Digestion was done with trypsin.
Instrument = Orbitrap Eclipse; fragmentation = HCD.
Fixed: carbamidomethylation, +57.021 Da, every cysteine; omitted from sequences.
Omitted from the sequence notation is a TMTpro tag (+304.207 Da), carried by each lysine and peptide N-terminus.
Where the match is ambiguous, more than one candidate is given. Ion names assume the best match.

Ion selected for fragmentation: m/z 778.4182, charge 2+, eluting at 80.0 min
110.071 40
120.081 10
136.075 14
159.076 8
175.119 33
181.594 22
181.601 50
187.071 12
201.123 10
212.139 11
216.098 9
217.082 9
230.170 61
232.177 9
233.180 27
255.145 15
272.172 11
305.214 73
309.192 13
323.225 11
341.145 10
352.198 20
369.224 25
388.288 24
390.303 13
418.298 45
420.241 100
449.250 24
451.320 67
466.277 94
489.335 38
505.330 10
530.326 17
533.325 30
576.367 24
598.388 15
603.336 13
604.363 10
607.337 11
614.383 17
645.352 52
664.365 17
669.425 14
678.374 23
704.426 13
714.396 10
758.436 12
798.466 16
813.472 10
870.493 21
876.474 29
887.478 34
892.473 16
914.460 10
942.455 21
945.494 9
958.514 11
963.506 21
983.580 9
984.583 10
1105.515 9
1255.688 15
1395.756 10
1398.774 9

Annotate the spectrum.
451.320,y1
614.383,y2
892.473,y4
420.241,b1
533.325,b2
664.365,b3
942.455,b5
1105.515,b6
505.330,a2
914.460,a5
136.075,Y immonium
305.214,tag ion

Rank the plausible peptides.
1. DIMDYYK (confidence 98%)

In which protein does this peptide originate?
Zinc-alpha-2-glycoprotein (Azgp1, Q64726), residues 98 to 104.